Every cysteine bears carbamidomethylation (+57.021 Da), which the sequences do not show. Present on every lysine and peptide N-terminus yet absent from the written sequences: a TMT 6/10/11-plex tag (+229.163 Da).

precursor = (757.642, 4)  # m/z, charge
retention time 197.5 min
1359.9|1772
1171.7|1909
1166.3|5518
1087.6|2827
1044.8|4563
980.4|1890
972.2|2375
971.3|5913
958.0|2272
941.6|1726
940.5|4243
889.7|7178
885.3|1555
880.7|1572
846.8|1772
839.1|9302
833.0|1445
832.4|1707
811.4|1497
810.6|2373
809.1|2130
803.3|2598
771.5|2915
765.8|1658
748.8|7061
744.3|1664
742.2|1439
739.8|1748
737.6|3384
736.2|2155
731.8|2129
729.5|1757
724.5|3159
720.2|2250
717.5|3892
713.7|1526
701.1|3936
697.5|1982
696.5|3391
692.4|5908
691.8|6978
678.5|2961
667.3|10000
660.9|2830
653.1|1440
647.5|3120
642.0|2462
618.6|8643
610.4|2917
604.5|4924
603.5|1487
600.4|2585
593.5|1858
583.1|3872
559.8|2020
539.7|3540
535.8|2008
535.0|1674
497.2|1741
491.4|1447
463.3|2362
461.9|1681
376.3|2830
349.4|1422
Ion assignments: y1 +K 376.3 | y2 +S 463.3 | y3 +H 600.4 | y4++ +P 349.4 | y8++ 603.5 | y9++ +D 660.9 | y10++ +L 717.5 | y11++ +W 810.6 | y12++ +G 839.1 | y12+++ 559.8 | y13++ +T 889.7 | y14++ +Y 971.3 | y15++ +F 1044.8 | y16+++ +E 739.8 | b3 +GPL 497.2 | b4 +I 610.4 | b5 +N 724.5 | b7 +SE 940.5 | b8 +F 1087.6 | b15++ 980.4 | b18++ +WGQ 1166.3 | b7 13C 941.6
Proposed peptide: GPLINSEFYTGWLDHWGQPHSK
Confidence: high, 99%
Mods: only the fixed ones
Intensity explained: 38%
Bond coverage: 17 of 21
Precursor neutral mass: 3026.539 Da

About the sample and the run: Source species: Rattus norvegicus. Conditions of this sample: strain: Han Wistar (RjHan:WI); time: 12 weeks on diet; diet: CDAA and CSAA animals mixed in one TMT plex. The proteins had been digested by trypsin. Spectra were acquired by CID fragmentation; the instrument was Orbitrap Fusion Lumos. Fragment masses are of low resolution, good to about 0.5 m/z.